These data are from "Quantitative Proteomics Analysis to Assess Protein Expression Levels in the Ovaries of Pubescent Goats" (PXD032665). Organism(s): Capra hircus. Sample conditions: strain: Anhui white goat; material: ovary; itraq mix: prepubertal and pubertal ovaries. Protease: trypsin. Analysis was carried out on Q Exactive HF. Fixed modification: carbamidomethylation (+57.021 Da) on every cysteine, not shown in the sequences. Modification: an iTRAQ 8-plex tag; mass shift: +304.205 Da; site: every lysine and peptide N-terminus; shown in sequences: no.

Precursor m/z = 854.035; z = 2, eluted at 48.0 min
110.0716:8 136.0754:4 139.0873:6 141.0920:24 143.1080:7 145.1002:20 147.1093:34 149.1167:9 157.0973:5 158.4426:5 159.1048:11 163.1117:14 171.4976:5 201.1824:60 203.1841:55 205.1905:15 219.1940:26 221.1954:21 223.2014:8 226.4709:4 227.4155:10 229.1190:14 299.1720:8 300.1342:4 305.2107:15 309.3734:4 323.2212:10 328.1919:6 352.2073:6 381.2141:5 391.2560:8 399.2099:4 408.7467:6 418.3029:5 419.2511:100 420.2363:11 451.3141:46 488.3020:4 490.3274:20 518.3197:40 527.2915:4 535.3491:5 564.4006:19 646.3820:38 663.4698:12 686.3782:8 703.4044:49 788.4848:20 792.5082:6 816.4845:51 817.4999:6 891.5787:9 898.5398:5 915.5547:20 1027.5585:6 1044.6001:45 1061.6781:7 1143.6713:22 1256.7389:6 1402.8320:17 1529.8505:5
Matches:
1. NVQGIVEVLK, probability 99%
Chemical formula: C63[13C]14H135N19[15N]2O21; Matched intensity: 54%; Backbone bonds with an ion: 9 of 9; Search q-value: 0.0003; Protein match: Leucine-rich PPR motif-containing protein, mitochondrial (LRPPRC, A0A452FEX5); Residues: 455-464; Taxon: Capra hircus; Neutral mass: 1706.055 Da; Residues the ladder does not order: none
Identified fragments: 229.1190: internal VE; 299.1720: internal QGI; 305.2107: whole tag; 391.2560: a1; 419.2511: b1; 451.3141: y1; 490.3274: a2; 518.3197: b2; 564.4006: y2; 646.3820: b3; 663.4698: y3; 686.3782: b4-NH3; 703.4044: b4; 792.5082: y4; 816.4845: b5; 891.5787: y5; 898.5398: b6-NH3; 915.5547: b6; 1027.5585: b7-NH3; 1044.6001: b7; 1061.6781: y7; 1143.6713: b8; 1256.7389: b9